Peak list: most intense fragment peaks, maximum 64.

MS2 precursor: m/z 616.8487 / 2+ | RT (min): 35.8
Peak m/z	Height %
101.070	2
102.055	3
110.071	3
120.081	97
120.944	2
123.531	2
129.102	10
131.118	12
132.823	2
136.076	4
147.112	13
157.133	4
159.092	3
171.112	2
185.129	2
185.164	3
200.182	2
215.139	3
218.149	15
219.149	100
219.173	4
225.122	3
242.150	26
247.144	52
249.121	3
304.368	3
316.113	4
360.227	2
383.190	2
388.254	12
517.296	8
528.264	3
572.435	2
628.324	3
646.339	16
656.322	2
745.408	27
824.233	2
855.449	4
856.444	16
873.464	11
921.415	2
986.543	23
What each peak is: 147.112 (y1+) | 218.149 (y2+) | 388.254 (y4+) | 517.296 (y5+) | 646.339 (y6+) | 745.408 (y7+) | 873.464 (y8+) | 986.543 (y9+) | 247.144 (b2+) | 360.227 (b3+) | 129.102 (y1-H2O+) | 628.324 (y6-H2O+) | 855.449 (y8-H2O+) | 856.444 (y8-NH3+) | 219.149 (a2+) | 157.133 (int(IA-CO)) | 171.112 (int(GI)) | 185.129 (int(IA)) | 242.150 (int(LQ)) | 316.113 (int(EEG)) | 101.070 (immonium Q) | 102.055 (immonium E) | 120.081 (immonium F)
Top candidate: FVLQVEEGIAK
Match confidence: firm, 99%
PTMs: none; Elemental formula: C57H93N13O17; Error: +1.3 ppm; Explained intensity: 88%; Cleavages seen: 8 of 10; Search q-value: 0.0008; Protein: Alanine--tRNA ligase (PCOR1329_LOCUS26152, A0ABN9S382); Neutral mass: 1231.683 Da

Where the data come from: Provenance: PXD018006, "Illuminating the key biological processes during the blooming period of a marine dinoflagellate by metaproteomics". Organism of origin: Prorocentrum donghaiense. Conditions of this sample: material: cells (field phytoplankton); setting: coastal sea, dinoflagellate bloom area; extract: tryptic peptides, high-pH reversed-phase fraction. Proteins were subjected to digestion with trypsin. How were the spectra acquired? On Q Exactive HF, using HCD.